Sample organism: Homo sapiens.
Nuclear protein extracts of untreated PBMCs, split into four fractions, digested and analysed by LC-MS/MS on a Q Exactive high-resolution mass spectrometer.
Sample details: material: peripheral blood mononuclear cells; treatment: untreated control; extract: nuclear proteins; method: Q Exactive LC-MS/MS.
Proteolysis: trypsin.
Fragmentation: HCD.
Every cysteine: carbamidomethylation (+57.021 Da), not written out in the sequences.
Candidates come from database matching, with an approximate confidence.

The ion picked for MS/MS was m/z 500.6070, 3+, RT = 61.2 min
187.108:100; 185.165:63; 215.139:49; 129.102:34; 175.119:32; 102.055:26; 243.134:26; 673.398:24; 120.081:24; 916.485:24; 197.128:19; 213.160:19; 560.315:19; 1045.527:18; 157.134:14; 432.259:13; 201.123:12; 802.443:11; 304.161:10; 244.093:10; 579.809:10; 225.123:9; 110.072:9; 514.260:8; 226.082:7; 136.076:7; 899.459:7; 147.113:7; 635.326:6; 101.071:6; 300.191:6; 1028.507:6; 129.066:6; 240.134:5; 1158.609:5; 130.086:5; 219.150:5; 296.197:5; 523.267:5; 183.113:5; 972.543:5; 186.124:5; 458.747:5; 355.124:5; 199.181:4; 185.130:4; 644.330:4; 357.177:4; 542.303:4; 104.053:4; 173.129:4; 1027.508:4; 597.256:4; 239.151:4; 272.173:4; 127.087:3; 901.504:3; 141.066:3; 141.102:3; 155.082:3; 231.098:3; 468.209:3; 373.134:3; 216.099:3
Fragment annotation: 101.07 [Q immonium], 102.06 [E immonium], 175.12 [y1], 185.17 [a2], 213.16 [b2], 304.16 [y2], 355.12 [internal ENE-H2O], 357.18 [internal LEN], 373.13 [internal ENE], 432.26 [y3], 458.75 [y7²⁺], 514.26 [y8-H2O²⁺], 523.27 [y8²⁺], 542.30 [y4-H2O], 560.32 [y4], 579.81 [y9²⁺], 635.33 [y10-H2O²⁺], 644.33 [y10²⁺], 673.40 [y5], 802.44 [y6], 899.46 [y7-NH3], 916.49 [y7], 1027.51 [y8-H2O], 1028.51 [y8-NH3], 1045.53 [y8], 1158.61 [y9]
Candidates:
#1 VLELENELQKER - 0.99
Modified residues: none; Formula: C64H110N18O23; Calculated monoisotopic mass: 1498.7991 Da; Precursor error: +0.0 ppm; Cleavages seen: 10 of 11; From protein: Huntingtin-interacting protein 1 (HIP1, O00291); Location: 987-998; Organism: Homo sapiens